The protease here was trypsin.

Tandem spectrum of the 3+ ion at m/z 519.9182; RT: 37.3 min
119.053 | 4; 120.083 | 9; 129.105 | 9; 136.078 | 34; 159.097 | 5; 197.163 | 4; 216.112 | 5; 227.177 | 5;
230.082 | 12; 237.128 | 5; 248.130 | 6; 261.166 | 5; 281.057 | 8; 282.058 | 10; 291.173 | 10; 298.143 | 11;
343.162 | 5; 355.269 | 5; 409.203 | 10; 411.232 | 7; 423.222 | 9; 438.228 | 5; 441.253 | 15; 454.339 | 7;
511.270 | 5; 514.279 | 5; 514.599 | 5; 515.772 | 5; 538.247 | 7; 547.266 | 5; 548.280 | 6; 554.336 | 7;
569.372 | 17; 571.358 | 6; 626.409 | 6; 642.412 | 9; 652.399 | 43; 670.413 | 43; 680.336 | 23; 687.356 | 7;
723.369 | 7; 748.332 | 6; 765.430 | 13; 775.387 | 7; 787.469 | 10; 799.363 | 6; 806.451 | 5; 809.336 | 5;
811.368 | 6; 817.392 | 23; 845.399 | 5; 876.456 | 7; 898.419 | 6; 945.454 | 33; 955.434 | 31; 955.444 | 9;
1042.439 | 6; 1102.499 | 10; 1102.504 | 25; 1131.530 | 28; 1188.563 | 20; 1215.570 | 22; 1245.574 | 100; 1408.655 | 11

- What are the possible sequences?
  DNILFGSEYDEKK - 0.99

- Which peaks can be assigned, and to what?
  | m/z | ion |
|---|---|
| 120.083 | immonium F |
| 129.105 | y1-H2O |
| 136.078 | immonium Y |
| 230.082 | b2 |
| 343.162 | b3 |
| 438.228 | b4-H2O |
| 811.368 | y6 |
| 898.419 | y7 |
| 955.434 | y8 |
| 1102.504 | y9 |
| 1215.570 | y10 |

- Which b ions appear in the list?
  b2 and b3.

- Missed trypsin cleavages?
  Missed cleavage count: 1; located after K12.

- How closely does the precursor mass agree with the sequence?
  Calculated m/z 519.9192 implies an error of -2.0 ppm.